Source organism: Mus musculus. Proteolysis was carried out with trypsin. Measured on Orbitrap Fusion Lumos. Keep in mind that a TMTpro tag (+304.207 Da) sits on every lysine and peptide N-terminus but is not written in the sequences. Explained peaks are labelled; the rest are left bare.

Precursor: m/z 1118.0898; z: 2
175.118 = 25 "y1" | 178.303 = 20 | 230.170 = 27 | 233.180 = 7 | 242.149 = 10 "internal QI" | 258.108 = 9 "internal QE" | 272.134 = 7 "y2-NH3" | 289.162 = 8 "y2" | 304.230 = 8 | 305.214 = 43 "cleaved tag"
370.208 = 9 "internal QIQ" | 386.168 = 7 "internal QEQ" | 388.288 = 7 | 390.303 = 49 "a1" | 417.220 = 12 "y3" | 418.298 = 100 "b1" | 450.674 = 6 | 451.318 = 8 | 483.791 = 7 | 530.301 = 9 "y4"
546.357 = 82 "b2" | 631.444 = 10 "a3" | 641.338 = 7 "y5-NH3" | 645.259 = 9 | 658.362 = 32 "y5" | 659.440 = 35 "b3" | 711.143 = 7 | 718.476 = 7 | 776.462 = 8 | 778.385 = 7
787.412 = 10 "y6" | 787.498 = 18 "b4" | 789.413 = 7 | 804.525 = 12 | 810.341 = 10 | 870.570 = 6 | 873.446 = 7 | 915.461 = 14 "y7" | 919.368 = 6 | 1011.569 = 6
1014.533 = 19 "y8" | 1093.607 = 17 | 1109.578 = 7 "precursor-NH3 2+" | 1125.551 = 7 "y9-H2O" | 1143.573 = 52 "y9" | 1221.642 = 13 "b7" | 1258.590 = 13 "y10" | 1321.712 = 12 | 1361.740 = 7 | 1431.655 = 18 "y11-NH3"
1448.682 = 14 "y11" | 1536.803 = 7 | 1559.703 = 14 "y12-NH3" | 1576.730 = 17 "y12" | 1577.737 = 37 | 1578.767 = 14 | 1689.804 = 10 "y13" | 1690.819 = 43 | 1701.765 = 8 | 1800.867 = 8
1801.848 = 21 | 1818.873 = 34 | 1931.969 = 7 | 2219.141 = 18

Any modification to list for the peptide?
Yes. What should be reported: oxidation to kynurenine on W5.

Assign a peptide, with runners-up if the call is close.
IQIQW(kyn)DEVQEQLQNR (confidence 90%)

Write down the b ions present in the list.
b1, b2, b3, b4 and b7.